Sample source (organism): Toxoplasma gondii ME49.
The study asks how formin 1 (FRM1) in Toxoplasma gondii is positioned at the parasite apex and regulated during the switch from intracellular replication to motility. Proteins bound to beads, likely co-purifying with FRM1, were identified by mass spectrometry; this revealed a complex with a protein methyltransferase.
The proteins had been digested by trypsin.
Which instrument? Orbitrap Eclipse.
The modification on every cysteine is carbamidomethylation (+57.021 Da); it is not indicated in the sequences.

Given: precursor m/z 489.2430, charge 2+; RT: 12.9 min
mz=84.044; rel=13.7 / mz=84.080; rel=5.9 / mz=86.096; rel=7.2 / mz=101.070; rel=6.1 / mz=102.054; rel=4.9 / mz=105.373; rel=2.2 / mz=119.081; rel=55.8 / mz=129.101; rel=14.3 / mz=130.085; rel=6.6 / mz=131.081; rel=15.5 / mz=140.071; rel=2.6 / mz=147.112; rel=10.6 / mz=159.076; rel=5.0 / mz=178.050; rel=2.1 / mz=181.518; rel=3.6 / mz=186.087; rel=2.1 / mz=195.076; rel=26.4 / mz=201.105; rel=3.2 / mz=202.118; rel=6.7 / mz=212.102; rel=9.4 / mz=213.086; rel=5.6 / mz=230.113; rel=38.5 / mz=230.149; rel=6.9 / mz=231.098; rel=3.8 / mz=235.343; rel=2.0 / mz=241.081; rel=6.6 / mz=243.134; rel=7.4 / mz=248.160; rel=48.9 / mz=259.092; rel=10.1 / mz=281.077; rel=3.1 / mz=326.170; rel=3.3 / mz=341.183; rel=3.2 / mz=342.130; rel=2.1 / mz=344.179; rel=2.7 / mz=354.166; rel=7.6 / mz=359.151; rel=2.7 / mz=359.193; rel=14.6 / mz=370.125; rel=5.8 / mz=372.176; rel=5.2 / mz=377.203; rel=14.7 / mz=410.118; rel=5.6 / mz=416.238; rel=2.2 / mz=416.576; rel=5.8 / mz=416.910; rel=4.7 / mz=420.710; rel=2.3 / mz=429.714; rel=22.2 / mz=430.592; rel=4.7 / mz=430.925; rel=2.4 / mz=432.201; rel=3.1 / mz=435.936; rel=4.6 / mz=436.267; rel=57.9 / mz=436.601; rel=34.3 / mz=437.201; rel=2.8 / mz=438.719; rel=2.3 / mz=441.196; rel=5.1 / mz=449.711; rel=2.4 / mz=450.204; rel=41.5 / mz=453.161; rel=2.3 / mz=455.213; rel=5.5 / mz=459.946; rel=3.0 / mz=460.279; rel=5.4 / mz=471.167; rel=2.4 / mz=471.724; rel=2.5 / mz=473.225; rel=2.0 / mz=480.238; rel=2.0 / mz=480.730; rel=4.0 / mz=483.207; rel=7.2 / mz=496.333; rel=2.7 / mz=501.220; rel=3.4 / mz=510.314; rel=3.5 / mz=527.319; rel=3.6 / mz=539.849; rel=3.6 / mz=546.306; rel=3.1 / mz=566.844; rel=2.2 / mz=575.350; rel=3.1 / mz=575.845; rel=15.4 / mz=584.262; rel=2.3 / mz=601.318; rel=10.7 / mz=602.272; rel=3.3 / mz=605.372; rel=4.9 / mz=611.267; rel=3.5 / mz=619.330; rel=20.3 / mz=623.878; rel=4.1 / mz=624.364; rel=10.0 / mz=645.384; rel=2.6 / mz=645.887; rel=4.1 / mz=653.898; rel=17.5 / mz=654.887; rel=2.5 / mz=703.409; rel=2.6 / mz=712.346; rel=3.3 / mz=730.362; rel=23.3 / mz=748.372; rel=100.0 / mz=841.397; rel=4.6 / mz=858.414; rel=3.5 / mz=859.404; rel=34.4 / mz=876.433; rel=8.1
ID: TQEELETK
Probability correct: 0.99
Close rivals: none in contention
Chemical formula: C40H68N10O18; Theoretical neutral mass: 976.4713 Da; Precursor mass error: +0.1 ppm; Explained intensity: 53%; Organism: Toxoplasma gondii
Assignments: 748.372: y6+, 248.160: y2+, 230.113: b2+, 859.404: y7-NH3+, 730.362: y6-H2O+, 429.714: y7-H2O++, 619.330: y5+, 377.203: y3+, 359.193: y3-H2O+, 129.101: y1-H2O+, 84.044: immonium E-H2O, 601.318: y5-H2O+, 147.112: y1+, 259.092: int EE, 212.102: b2-H2O+, 876.433: y7+, 354.166: int EEL-H2O, 243.134: int EL, 86.096: immonium L/I, 230.149: y2-H2O+, 202.118: a2+, 241.081: int EE-H2O, 130.085: y1-NH3+, 101.070: immonium Q, 84.080: immonium K-NH3, 213.086: b2-NH3+, 372.176: int EEL, 102.054: immonium E, 480.730: prec-NH3++, 231.098: int ET, 858.414: y7-H2O+, 501.220: int EELE, 326.170: int LET-H2O, 344.179: int LET, 471.167: b4-NH3+, 438.719: y7++, 342.130: b3-NH3+, 480.238: prec-H2O++, 473.225: int ELET